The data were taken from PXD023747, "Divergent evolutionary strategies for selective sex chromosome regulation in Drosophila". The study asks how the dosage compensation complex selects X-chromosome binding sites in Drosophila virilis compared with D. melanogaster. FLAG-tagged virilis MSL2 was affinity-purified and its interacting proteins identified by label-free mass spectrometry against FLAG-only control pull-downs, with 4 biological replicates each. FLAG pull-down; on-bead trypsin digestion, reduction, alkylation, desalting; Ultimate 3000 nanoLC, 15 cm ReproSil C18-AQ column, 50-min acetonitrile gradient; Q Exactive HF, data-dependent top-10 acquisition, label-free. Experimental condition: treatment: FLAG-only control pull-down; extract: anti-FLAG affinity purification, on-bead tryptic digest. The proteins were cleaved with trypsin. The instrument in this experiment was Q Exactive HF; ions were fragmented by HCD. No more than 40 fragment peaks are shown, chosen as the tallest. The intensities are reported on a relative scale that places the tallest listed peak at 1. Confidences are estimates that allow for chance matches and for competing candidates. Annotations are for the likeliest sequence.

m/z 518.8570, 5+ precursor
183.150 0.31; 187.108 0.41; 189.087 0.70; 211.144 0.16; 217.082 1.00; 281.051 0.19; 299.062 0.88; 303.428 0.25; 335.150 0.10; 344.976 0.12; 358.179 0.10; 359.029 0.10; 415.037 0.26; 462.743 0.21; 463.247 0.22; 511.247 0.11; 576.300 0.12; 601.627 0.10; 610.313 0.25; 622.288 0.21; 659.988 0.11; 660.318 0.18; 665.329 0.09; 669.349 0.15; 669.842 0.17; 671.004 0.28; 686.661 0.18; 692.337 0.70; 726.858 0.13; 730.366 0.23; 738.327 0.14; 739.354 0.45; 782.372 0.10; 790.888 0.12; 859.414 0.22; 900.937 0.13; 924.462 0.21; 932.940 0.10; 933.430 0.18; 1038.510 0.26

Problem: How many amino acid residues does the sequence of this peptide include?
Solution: Residue count: 21.

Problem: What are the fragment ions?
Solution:
int(LP-CO) 183.150
b(2)+ 187.108
int(SE-CO) 189.087
int(LP) 211.144
int(SE) 217.082
y(2)+ 335.150
int(PIM(+15.99)) 358.179
y(7)++ 462.743
y(3)+ 463.247
y(8)-NH3++ 511.247
y(9)++ 576.300
y(4)+ 610.313
y(14)+++ 622.288
y(15)+++ 659.988
y(15)+++ isotope 660.318
y(10)++ 669.349
y(16)+++ 692.337
y(11)++ 726.858
int(PIM(+15.99)HQD) 738.327
y(5)+ 739.354
y(12)-NH3++ 782.372
y(12)++ 790.888
y(13)++ 859.414
y(14)-CH4SO++ 900.937
y(7)+ 924.462
y(14)++ 932.940
y(8)+ 1038.510

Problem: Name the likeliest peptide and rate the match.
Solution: SVSELPIM(+15.99)HQDWLNGKEFKC(+57.02)R
Confidence: confident